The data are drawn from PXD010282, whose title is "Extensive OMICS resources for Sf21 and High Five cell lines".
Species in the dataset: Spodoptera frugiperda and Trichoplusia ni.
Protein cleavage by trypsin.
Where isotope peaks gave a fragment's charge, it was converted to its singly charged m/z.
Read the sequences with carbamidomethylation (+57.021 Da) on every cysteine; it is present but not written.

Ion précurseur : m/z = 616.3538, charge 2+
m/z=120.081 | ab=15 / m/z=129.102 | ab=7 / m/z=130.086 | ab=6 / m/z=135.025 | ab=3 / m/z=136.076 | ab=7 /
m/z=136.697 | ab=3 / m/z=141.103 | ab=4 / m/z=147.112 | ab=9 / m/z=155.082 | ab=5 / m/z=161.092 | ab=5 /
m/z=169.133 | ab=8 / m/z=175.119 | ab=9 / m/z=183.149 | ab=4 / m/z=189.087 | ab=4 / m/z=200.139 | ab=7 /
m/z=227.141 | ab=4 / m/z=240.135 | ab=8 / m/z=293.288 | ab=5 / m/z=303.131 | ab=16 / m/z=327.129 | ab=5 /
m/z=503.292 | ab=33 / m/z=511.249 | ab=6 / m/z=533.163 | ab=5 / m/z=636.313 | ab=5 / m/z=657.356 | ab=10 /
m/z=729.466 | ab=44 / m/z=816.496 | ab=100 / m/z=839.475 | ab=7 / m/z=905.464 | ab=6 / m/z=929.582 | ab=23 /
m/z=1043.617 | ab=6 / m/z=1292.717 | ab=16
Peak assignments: 161.092 a_2; 175.119 y_1; 189.087 b_2; 303.131 b_3; 503.292 y_5; 729.466 y_7; 816.496 y_8; 929.582 y_9; 1043.617 y_10
Proposed sequence: TSNLSILGSAIR
Certainty: very high
Modified residues: none
Matched intensity: 61%
Bond coverage: 6 of 11
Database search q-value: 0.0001
Measured neutral mass: 1230.693 Da